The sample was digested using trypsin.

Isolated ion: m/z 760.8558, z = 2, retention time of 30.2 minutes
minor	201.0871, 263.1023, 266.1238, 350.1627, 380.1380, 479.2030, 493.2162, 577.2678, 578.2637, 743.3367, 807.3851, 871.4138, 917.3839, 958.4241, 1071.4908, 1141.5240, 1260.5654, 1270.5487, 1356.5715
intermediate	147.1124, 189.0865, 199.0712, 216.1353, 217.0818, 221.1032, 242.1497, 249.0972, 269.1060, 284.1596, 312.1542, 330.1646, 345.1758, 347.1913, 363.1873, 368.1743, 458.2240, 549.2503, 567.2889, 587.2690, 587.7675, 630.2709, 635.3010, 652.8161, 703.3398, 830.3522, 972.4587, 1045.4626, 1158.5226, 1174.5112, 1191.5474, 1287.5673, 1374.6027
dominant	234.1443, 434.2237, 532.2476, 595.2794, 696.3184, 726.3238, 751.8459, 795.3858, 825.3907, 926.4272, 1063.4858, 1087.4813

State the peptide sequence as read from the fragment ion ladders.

With a charge of 2+, the precursor at m/z 760.8558 amounts to 1519.697 Da as a neutral molecule.

y series, read from the C-terminus, beginning at water plus a proton (19.018):
y1 147.1124: +128.0946 = K
y2 234.1443: +87.0319 = S
y3 363.1873: +129.0430 = E
y4 434.2237: +71.0364 = A
y5 549.2503: +115.0266 = D
y6 696.3184: +147.0681 = F
y7 795.3858: +99.0674 = V
y8 926.4272: +131.0414 = M
y9 1063.4858: +137.0586 = H
y10 1191.5474: +128.0616 = Q
What is left from the last y ion to MH+: 329.16 = residues not identified by this step

In the b series, reading runs from the N-terminus and begins at a proton (1.007):
b2 217.0818: +216.0745 = possibly C + L/I, or D + T, or E + S (order not shown)
b3 330.1646: +113.0828 = L/I
b4 458.2240: +128.0594 = Q
b5 595.2794: +137.0554 = H
b6 726.3238: +131.0444 = M
b7 825.3907: +99.0669 = V
b8 972.4587: +147.0680 = F
b9 1087.4813: +115.0226 = D
b10 1158.5226: +71.0413 = A
b11 1287.5673: +129.0447 = E
b12 1374.6027: +87.0354 = S
Subtracting water and the last b ion from MH+: 128.09 = K

Result: <gap 216.0745>LQHMVFDAESK, incomplete where a mass is shown. L is written for L/I.

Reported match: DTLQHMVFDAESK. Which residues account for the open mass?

- DT: calculated 216.075, observed 216.0745
Peptide mass: 1519.698 Da (calculated).

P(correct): 0.99
Marked peaks: 1063.49 y9, 926.43 y8, 234.14 y2, 751.85 p-H2O++, 795.39 y7, 595.28 b5, 1087.48 b9, 532.25 y9++, 726.32 b6, 434.22 y4, 825.39 b7, 696.32 y6, 1287.57 b11, 312.15 b3-H2O, 217.08 b2, 587.77 y10-NH3++, 703.34 y12++, 652.82 y11++, 1158.52 b10, 549.25 y5, 567.29 a5, 1191.55 y10, 972.46 b8, 1174.51 y10-NH3, 587.27 y10-H2O++, 216.14 y2-H2O, 242.15 int. LQ, 147.11 y1, 363.19 y3, 330.16 b3, 189.09 a2, 345.18 y3-H2O, 269.11 int. HM, 199.07 b2-H2O, 458.22 b4, 1374.60 b12, 368.17 int. HMV, 263.10 int. FD, 1270.55 b11-NH3, 201.09 int. AE, 266.12 int. QH, 577.27 b5-H2O, 807.39 b7-H2O